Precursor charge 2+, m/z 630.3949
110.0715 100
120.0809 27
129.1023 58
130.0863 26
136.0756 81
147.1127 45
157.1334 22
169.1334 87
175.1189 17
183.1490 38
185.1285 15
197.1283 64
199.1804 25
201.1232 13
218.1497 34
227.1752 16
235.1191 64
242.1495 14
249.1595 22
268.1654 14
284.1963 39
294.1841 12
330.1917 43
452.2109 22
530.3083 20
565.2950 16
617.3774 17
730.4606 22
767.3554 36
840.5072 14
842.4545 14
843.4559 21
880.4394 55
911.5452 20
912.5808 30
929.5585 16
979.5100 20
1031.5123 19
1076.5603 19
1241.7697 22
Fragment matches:
147.1127	y1 +K
218.1497	y2 +A
912.5808	y9
235.1191	b2 +HP
617.3774	b6
730.4606	b7 +L
929.5585	b9 +QA
129.1023	y1-H2O
130.0863	y1-NH3
201.1232	y2-NH3
330.1917	b3-H2O
840.5072	b8-H2O
911.5452	b9-H2O
268.1654	internal PIG
110.0715	H immonium
Candidates:
- HPIGVLLQAIAK | 99%
Chemical formula: C59H102N16O14
Calculated mass: 1258.7761 Da
Share of listed intensity explained: 41%
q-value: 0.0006

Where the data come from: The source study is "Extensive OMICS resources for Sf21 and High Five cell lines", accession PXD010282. Species in the dataset: Spodoptera frugiperda and Trichoplusia ni. Sample conditions: strain: Sf21; material: cells; extract: tryptic peptides, high pH reversed-phase prefractionated; method: MaxQuant Andromeda peak list, HCD FTMS. enzyme=trypsin. These are deconvoluted peaks, so an ion of higher charge, the precursor included, can appear at its 1+ m/z.